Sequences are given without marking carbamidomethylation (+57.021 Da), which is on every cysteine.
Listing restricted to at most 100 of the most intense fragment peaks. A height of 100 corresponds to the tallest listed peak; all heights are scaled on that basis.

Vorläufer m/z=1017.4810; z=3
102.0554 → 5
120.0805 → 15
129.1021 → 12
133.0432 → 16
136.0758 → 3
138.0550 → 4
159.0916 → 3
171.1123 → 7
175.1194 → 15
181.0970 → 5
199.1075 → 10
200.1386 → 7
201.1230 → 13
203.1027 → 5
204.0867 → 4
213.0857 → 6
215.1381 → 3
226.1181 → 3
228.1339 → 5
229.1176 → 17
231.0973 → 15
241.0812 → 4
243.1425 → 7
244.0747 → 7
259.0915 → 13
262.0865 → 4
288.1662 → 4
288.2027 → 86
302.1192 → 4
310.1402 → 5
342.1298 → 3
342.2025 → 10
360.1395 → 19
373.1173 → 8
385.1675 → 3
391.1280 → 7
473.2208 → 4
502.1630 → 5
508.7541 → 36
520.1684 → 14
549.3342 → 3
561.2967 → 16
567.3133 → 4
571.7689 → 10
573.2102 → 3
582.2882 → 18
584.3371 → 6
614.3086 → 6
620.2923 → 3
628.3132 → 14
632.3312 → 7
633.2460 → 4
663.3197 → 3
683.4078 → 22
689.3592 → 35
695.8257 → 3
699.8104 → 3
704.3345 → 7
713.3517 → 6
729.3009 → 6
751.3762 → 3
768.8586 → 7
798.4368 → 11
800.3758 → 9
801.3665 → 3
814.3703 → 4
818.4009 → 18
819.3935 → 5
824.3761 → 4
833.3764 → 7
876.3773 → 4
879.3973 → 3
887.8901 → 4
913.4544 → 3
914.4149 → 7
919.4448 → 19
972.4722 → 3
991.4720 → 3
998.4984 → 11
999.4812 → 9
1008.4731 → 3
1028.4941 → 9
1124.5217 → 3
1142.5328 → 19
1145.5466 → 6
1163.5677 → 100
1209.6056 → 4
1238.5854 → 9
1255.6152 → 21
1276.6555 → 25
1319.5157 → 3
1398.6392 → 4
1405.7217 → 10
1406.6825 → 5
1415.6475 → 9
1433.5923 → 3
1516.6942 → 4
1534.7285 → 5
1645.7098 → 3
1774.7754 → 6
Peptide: DLLNKVDS(fo)DNLCTEEIFPTEGAGTDLR
How sure: 90%
PTMs: formylation on S8 | Precursor mass error: +0.8 ppm | Intensity explained: 81% | Protein: NADH-ubiquinone oxidoreductase 75 kDa subunit, mitochondrial (Ndufs1, Q91VD9) | Observed mass: 3049.421 Da | Residues the ladder does not order: D1-L2, N4-K5, G23-D25
Explained peaks:
- 1163.5677: y11
- 288.2027: y2
- 508.7541: y10++
- 689.3592: y7
- 1276.6555: y12
- 683.4078: b6
- 1255.6152: b11
- 1142.5328: b10
- 360.1395: int TEE
- 919.4448: y9
- 818.4009: y8
- 582.2882: y11++
- 229.1176: b2
- 133.0432: imm(C(cam))
- 561.2967: y5
- 231.0973: int TE
- 175.1194: y1
- 120.0805: imm(F)
- 520.1684: int CTEE
- 628.3132: b11++
- 201.1230: a2
- 259.0915: int EE
- 798.4368: b7
- 998.4984: y10-H2O
- 199.1075: int PT
- 571.7689: b10++
- 342.2025: b3
- 1415.6475: b12
- 999.4812: y10-NH3
- 1238.5854: b11-NH3
- 1028.4941: b9
- 373.1173: int CTE-H2O
- 391.1280: int CTE
- 200.1386: int LN-CO
- 243.1425: int NK
- 244.0747: int CT-H2O
- 632.3312: y6
- 171.1123: int PT-CO
- 213.0857: int TE-H2O
- 584.3371: b5
- 1145.5466: y11-H2O
- 1774.7754: b15
- 228.1339: int LN
- 1534.7285: y14
- 102.0554: imm(E)
- 203.1027: int TE-CO
- 181.0970: int PT-H2O
- 262.0865: int CT
- 241.0812: int EE-H2O
- 1516.6942: b13
- 1398.6392: b12-NH3
- 887.8901: b15++
- 567.3133: b5-NH3
- 473.2208: int TEEI
- 814.3703: b14-H2O++
- 801.3665: y8-NH3
- 342.1298: int TEE-H2O
- 1124.5217: b10-H2O
- 699.8104: b12-NH3++
- 913.4544: b8

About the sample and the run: Sample species: Mus musculus. Experimental condition: genotype: wild type; material: heart; extract: integral membrane fraction (carbonate-extracted); time: adult. Protease used: trypsin.